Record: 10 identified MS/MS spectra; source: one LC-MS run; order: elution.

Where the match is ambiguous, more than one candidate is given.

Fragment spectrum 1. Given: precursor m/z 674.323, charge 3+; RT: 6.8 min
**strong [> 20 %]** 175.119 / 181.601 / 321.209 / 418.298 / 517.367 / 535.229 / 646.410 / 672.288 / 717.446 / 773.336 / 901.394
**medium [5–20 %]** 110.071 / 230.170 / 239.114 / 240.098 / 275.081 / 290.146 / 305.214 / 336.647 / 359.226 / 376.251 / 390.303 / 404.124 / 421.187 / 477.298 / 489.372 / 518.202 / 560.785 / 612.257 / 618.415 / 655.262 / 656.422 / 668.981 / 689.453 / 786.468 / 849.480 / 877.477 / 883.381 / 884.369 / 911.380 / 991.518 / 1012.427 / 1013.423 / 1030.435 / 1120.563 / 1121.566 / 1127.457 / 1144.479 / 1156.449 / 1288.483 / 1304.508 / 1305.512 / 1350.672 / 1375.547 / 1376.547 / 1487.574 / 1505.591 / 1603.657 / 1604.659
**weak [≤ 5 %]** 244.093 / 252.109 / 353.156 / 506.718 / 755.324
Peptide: (tmtpro)-LVEAC(cam)NEQTHNMDR, high, 99%
Formula: C75[13C]7H134N24[15N]2O29S2 | Calculated monoisotopic mass: 2019.9427 Da | Observed mass: 2019.947 Da
What each peak is:
175.119  y1
290.146  y2
421.187  y3
535.229  y4
672.288  y5
336.647  y5²⁺
773.336  y6
901.394  y7
1030.435  y8
1144.479  y9
1304.508  y10
1375.547  y11
1603.657  y13
418.298  b1
517.367  b2
646.410  b3
717.446  b4
877.477  b5
991.518  b6
1120.563  b7
518.202  y4-NH3
655.262  y5-NH3
755.324  y6-H2O
883.381  y7-H2O
884.369  y7-NH3
1012.427  y8-H2O
506.718  y8-H2O²⁺
1127.457  y9-NH3
1487.574  y12-NH3
390.303  a1
489.372  a2
618.415  a3
689.453  a4
849.480  a5
239.114  internal TH
244.093  internal NE
252.109  internal HN
275.081  internal C(cam)N
353.156  internal THN
404.124  internal C(cam)NE
110.071  imm. H
305.214  tag ion
1121.566  b7 iso1
1305.512  y10 iso1
1376.547  y11 iso1
1604.659  y13 iso1

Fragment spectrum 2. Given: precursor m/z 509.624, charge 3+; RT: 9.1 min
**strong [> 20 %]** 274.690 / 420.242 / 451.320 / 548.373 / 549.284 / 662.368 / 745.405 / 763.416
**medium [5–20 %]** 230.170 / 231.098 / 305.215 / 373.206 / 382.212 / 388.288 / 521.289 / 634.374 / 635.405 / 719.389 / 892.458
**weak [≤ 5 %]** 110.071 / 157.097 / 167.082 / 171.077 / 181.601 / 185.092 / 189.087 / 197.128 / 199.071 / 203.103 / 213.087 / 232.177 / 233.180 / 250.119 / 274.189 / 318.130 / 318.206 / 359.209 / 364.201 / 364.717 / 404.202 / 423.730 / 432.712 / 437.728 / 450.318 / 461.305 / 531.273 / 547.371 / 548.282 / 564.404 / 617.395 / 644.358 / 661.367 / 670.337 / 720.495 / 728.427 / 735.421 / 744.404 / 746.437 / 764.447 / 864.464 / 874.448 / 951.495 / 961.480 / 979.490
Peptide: (tmtpro)-DELTESPK(tmtpro), high, 99%
Formula: C54[13C]14H113N11[15N]4O23 | Calculated monoisotopic mass: 1525.8485 Da | Observed mass: 1525.850 Da
What each peak is:
451.320  y1
548.373  y2
274.690  y2²⁺
635.405  y3
318.206  y3²⁺
764.447  y4
420.242  b1
549.284  b2
662.368  b3
763.416  b4
892.458  b5
979.490  b6
617.395  y3-H2O
746.437  y4-H2O
531.273  b2-H2O
644.358  b3-H2O
745.405  b4-H2O
874.448  b5-H2O
961.480  b6-H2O
521.289  a2
634.374  a3
735.421  a4
864.464  a5
951.495  a6
157.097  internal SP-CO
167.082  internal SP-H2O
185.092  internal SP
203.103  internal TE-CO
213.087  internal TE-H2O
231.098  internal TE
318.130  internal TES
305.215  tag ion

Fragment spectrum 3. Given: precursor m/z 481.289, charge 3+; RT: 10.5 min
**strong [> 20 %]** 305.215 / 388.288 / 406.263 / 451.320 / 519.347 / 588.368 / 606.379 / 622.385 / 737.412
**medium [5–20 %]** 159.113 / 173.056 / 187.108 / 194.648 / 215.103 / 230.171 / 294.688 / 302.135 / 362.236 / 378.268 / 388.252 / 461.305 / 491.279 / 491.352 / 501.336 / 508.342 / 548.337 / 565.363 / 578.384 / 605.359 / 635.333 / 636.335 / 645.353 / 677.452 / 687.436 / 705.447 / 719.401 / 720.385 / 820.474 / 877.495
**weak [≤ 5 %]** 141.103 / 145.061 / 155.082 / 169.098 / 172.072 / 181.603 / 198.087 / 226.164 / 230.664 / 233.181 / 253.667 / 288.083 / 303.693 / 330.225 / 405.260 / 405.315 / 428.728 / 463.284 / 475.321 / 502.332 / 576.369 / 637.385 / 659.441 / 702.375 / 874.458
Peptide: (tmtpro)-TISVDGNK(tmtpro), high, 99%
Formula: C50[13C]14H110N12[15N]4O20 | Calculated monoisotopic mass: 1440.8433 Da | Observed mass: 1440.845 Da
What each peak is:
451.320  y1
226.164  y1²⁺
565.363  y2
622.385  y3
737.412  y4
406.263  b1
519.347  b2
606.379  b3
705.447  b4
820.474  b5
877.495  b6
548.337  y2-NH3
605.359  y3-NH3
719.401  y4-H2O
720.385  y4-NH3
501.336  b2-H2O
588.368  b3-H2O
687.436  b4-H2O
378.268  a1
491.352  a2
578.384  a3
677.452  a4
145.061  internal DG-CO
159.113  internal SV-CO
169.098  internal SV-H2O
172.072  internal GN
173.056  internal DG
187.108  internal SV
215.103  internal VD
302.135  internal SVD
305.215  tag ion

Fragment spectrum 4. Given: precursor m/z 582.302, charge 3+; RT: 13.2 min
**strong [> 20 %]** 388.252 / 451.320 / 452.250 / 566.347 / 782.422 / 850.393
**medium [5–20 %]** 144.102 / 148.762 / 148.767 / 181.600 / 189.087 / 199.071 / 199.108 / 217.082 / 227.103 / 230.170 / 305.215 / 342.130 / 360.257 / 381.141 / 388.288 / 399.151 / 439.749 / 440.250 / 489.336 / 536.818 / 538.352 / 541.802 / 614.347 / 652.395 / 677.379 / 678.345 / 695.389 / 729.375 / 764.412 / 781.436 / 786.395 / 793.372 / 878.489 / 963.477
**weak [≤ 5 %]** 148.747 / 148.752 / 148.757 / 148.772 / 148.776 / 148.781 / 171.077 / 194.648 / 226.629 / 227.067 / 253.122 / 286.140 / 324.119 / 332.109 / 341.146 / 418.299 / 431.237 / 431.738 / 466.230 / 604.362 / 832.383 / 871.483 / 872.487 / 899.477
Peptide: (tmtpro)-M(ox)PEDGLSEDK(tmtpro), high, 99%
Formula: C61[13C]14H123N13[15N]4O27S | Calculated monoisotopic mass: 1743.8846 Da | Observed mass: 1743.884 Da
What each peak is:
451.320  y1
566.347  y2
695.389  y3
782.422  y4
452.250  b1
678.345  b3
793.372  b4
850.393  b5
963.477  b6
677.379  y3-H2O
764.412  y4-H2O
614.347  b3-CH4SO
729.375  b4-CH4SO
786.395  b5-CH4SO
832.383  b5-H2O
899.477  b6-CH4SO
189.087  internal SE-CO
199.071  internal SE-H2O
199.108  internal PE-CO
217.082  internal SE
227.103  internal PE
286.140  internal DGL
324.119  internal PED-H2O
332.109  internal SED
342.130  internal PED
399.151  internal PEDG
305.215  tag ion

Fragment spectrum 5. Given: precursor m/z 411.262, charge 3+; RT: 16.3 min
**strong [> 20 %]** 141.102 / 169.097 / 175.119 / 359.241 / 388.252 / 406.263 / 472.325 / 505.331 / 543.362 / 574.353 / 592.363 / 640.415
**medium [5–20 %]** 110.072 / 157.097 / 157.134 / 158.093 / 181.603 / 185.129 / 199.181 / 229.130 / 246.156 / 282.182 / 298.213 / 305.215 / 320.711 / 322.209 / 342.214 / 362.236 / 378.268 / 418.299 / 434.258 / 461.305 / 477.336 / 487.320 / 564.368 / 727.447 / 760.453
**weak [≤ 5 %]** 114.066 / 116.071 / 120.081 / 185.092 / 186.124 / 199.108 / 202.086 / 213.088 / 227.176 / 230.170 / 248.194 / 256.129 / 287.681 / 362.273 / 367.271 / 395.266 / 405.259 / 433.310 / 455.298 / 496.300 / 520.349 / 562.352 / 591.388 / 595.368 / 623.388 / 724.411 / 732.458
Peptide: (tmtpro)-TVSPALIAR, high, 99%
Formula: C49[13C]7H99N13[15N]2O15 | Calculated monoisotopic mass: 1230.7621 Da | Observed mass: 1230.764 Da
What each peak is:
175.119  y1
246.156  y2
359.241  y3
472.325  y4
543.362  y5
640.415  y6
320.711  y6²⁺
727.447  y7
406.263  b1
505.331  b2
592.363  b3
760.453  b5
158.093  y1-NH3
229.130  y2-NH3
342.214  y3-NH3
455.298  y4-NH3
623.388  y6-NH3
487.320  b2-H2O
574.353  b3-H2O
378.268  a1
477.336  a2
564.368  a3
732.458  a5
405.259  precursor-H2O³⁺
141.102  internal PA-CO
157.097  internal SP-CO
157.134  internal AL-CO
169.097  internal PA
185.092  internal SP
185.129  internal AL
199.181  internal LI-CO
227.176  internal LI
256.129  internal SPA
282.182  internal PAL
298.213  internal ALI
395.266  internal PALI
305.215  tag ion

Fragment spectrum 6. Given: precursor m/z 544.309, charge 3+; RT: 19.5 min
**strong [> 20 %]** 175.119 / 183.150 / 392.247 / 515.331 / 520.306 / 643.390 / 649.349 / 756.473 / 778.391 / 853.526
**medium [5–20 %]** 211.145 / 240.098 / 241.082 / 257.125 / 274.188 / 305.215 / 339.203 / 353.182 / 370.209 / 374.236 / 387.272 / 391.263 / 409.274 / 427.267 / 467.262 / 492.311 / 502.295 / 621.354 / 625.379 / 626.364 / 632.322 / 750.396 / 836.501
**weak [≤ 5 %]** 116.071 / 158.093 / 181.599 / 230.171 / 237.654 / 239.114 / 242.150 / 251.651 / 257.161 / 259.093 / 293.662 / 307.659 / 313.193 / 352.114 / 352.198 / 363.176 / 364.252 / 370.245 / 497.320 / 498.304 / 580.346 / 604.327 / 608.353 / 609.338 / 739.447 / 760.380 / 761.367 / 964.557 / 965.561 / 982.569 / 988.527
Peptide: (tmtpro)-SQEEPIQQLVR, high, 99%
Formula: C64[13C]7H120N18[15N]2O23 | Calculated monoisotopic mass: 1629.9011 Da | Observed mass: 1629.905 Da
What each peak is:
175.119  y1
274.188  y2
387.272  y3
515.331  y4
643.390  y5
756.473  y6
853.526  y7
427.267  y7²⁺
982.569  y8
392.247  b1
520.306  b2
649.349  b3
778.391  b4
988.527  b6
158.093  y1-NH3
257.161  y2-NH3
370.245  y3-NH3
497.320  y4-H2O
498.304  y4-NH3
626.364  y5-NH3
739.447  y6-NH3
836.501  y7-NH3
964.557  y8-H2O
502.295  b2-H2O
632.322  b3-NH3
760.380  b4-H2O
761.367  b4-NH3
364.252  a1
492.311  a2
621.354  a3
750.396  a4
183.150  internal PI-CO
211.145  internal PI
241.082  internal EE-H2O
242.150  internal IQ
257.125  internal QQ
259.093  internal EE
339.203  internal PIQ
370.209  internal IQQ
467.262  internal PIQQ
580.346  internal PIQQL
305.215  tag ion
965.561  y8-H2O iso1

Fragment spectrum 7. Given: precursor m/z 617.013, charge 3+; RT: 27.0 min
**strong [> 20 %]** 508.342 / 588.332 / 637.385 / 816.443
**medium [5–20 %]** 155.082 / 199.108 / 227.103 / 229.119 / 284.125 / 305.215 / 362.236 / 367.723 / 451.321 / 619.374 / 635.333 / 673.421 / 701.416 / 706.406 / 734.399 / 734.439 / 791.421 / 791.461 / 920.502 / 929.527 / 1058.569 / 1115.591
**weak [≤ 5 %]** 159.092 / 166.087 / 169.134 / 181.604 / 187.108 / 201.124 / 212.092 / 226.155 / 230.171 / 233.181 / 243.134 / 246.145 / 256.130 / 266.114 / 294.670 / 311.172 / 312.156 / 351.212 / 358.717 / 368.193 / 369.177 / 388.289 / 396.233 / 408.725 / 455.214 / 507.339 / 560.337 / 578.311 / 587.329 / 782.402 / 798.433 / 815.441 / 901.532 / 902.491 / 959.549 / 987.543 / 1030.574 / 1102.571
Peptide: (tmtpro)-GPEIDIEGPEGK(tmtpro), high, 99%
Formula: C69[13C]14H135N15[15N]4O27 | Calculated monoisotopic mass: 1848.0126 Da | Observed mass: 1848.017 Da
What each peak is:
451.321  y1
508.342  y2
637.385  y3
734.439  y4
367.723  y4²⁺
791.461  y5
396.233  y5²⁺
920.502  y6
362.236  b1
588.332  b3
701.416  b4
816.443  b5
929.527  b6
1058.569  b7
1115.591  b8
619.374  y3-H2O
358.717  y4-H2O²⁺
902.491  y6-H2O
798.433  b5-H2O
560.337  a3
673.421  a4
901.532  a6
1030.574  a7
155.082  internal GP
199.108  internal PE-CO
201.124  internal ID-CO
227.103  internal PE
229.119  internal ID
243.134  internal EI
266.114  internal EGP-H2O
284.125  internal EGP
455.214  internal PEID
305.215  tag ion

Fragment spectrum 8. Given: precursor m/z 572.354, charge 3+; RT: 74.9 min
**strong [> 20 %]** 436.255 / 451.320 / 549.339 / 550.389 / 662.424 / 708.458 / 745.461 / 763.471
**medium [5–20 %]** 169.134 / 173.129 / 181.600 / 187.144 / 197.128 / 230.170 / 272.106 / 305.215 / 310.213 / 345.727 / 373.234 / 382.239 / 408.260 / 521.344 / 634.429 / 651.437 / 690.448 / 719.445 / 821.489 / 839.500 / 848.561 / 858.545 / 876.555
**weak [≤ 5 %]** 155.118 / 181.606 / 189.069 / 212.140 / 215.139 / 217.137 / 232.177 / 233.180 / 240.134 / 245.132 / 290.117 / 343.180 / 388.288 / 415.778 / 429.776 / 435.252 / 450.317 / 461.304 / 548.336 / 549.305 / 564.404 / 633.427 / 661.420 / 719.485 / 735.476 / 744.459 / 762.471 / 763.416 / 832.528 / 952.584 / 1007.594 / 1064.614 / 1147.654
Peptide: (tmtpro)-MLITIMGTVK(tmtpro), fairly high, 90%
Formula: C65[13C]14H141N13[15N]4O19S2 | Calculated monoisotopic mass: 1714.0382 Da | Observed mass: 1714.040 Da
What each peak is:
451.320  y1
550.389  y2
651.437  y3
708.458  y4
839.500  y5
952.584  y6
436.255  b1
549.339  b2
662.424  b3
763.471  b4
876.555  b5
1007.594  b6
1064.614  b7
633.427  y3-H2O
690.448  y4-H2O
345.727  y4-H2O²⁺
821.489  y5-H2O
745.461  b4-H2O
858.545  b5-H2O
1147.654  b8-H2O
408.260  a1
521.344  a2
634.429  a3
735.476  a4
848.561  a5
187.144  internal IT-CO
189.069  internal MG
197.128  internal IT-H2O
215.139  internal IT
217.137  internal IM-CO
245.132  internal IM
272.106  internal MGT-H2O
290.117  internal MGT
305.215  tag ion

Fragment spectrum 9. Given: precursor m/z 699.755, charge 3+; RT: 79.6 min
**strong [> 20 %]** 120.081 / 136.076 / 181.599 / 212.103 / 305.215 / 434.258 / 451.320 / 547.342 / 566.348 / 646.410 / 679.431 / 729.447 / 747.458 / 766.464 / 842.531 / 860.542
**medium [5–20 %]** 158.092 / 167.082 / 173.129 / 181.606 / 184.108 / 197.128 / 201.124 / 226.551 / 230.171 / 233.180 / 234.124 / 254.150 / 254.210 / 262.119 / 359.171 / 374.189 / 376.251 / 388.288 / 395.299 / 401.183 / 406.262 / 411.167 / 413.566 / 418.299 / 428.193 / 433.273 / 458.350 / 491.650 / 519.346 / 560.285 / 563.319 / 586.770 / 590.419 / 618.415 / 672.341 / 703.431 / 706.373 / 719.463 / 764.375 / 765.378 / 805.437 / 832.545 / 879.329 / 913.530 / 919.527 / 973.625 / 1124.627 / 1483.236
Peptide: (tmtpro)-ELVTIIPNFSLDK(tmtpro), high, 99%
Formula: C85[13C]14H163N17[15N]4O27 | Calculated monoisotopic mass: 2096.2378 Da | Observed mass: 2096.243 Da
What each peak is:
451.320  y1
566.348  y2
679.431  y3
766.464  y4
913.530  y5
1124.627  y7
434.258  b1
547.342  b2
646.410  b3
747.458  b4
860.542  b5
973.625  b6
729.447  b4-H2O
842.531  b5-H2O
406.262  a1
519.346  a2
618.415  a3
719.463  a4
832.545  a5
173.129  internal VT-CO
184.108  internal PN-CO
201.124  internal VT
212.103  internal PN
234.124  internal NF-CO
262.119  internal NF
359.171  internal PNF
120.081  imm. F
305.215  tag ion

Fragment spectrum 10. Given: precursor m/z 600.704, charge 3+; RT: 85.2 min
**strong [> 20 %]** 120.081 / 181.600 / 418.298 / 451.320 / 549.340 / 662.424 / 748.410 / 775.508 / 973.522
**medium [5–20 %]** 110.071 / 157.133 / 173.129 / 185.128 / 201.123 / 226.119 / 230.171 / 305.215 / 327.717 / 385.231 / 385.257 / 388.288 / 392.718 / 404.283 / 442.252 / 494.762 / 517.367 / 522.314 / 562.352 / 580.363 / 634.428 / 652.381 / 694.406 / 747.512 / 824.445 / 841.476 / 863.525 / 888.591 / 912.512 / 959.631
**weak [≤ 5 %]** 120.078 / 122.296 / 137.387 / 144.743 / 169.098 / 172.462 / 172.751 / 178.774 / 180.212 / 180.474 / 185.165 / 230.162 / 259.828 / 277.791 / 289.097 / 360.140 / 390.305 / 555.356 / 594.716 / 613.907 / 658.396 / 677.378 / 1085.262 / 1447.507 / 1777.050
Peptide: (tmtpro)-LMLILAFNEK(tmtpro), high, 99%
Formula: C72[13C]14H144N14[15N]4O20S | Calculated monoisotopic mass: 1799.0876 Da | Observed mass: 1799.090 Da
What each peak is:
451.320  y1
580.363  y2
694.406  y3
841.476  y4
912.512  y5
418.298  b1
549.340  b2
662.424  b3
775.508  b4
888.591  b5
959.631  b6
562.352  y2-H2O
677.378  y3-NH3
824.445  y4-NH3
390.305  a1
634.428  a3
747.512  a4
157.133  internal LA-CO
185.128  internal LA
120.081  imm. F
305.215  tag ion

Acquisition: Species of origin: Mus musculus. Reduction, alkylation, SP3 cleanup, trypsin/Lys-C digestion, TMTpro-16plex labelling, pooling, basic pH reverse-phase fractionation (24 fractions, 12 analysed), stage-tip desalting, LC-MS/MS on Orbitrap Eclipse. Conditions of this sample: multiplex: pooled TMTpro-16plex channels of mixed experimental conditions. The digestion used trypsin. MS/MS on Orbitrap Eclipse, fragmentation by HCD.